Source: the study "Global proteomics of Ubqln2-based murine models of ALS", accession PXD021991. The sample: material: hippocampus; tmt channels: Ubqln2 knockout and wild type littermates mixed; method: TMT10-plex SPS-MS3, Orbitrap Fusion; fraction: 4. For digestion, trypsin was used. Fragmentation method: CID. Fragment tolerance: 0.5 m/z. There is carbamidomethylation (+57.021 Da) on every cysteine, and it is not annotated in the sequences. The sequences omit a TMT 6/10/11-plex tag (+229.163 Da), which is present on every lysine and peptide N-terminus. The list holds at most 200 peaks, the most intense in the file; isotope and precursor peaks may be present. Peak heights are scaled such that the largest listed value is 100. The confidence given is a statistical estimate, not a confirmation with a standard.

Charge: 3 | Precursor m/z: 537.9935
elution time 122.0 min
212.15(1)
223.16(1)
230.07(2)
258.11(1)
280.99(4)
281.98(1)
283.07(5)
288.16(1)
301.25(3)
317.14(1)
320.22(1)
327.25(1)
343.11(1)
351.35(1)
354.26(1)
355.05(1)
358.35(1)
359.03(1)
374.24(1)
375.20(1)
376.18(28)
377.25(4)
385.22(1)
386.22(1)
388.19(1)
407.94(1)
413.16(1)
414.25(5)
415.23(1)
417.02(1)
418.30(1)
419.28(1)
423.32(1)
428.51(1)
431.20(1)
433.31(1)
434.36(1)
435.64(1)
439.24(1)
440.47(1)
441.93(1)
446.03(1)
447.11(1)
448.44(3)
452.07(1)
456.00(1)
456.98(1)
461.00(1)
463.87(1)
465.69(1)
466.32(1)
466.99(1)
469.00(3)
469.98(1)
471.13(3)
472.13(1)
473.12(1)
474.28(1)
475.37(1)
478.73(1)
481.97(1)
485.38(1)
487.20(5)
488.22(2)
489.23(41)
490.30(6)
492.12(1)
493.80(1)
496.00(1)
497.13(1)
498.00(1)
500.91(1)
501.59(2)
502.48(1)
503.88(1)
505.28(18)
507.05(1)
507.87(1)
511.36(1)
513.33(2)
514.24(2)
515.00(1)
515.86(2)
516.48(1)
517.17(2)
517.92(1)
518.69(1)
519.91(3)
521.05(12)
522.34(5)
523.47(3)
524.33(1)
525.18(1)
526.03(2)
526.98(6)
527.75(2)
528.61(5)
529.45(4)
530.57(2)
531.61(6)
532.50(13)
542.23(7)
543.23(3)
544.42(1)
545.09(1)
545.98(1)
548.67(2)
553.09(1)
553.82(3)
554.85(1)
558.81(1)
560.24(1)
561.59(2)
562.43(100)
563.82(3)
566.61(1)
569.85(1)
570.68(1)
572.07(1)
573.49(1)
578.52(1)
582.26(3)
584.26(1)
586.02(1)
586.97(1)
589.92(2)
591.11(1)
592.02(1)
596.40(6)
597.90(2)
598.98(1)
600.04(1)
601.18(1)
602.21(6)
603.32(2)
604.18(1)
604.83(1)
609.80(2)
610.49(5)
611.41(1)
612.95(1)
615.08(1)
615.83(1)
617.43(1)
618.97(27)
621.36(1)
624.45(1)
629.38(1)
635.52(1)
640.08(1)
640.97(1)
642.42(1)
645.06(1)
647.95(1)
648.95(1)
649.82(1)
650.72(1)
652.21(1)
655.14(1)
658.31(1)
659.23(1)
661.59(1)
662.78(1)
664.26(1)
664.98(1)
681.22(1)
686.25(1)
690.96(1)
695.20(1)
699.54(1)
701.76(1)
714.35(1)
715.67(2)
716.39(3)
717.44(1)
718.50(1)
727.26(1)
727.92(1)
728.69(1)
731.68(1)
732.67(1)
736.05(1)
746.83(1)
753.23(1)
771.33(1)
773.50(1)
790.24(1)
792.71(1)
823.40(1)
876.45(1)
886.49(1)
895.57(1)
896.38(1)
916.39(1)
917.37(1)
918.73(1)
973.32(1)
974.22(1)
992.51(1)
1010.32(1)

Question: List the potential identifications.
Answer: ALQPPCNLLK
Est. probability: 99%
Alternatives: none close

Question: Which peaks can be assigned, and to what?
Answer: 301.25 [b1]; 376.18 [y1]; 377.25 [y1 isotope]; 414.25 [b2]; 415.23 [b2 isotope]; 487.20 [y6(2+)]; 489.23 [y2]; 490.30 [y2 isotope]; 542.23 [b3]; 543.23 [b3 isotope]; 562.43 [b8(2+)]; 609.80 [b9-18(2+)]; 618.97 [b9(2+)]; 716.39 [y4]; 717.44 [y4 isotope]

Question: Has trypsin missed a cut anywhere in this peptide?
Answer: No missed cleavages.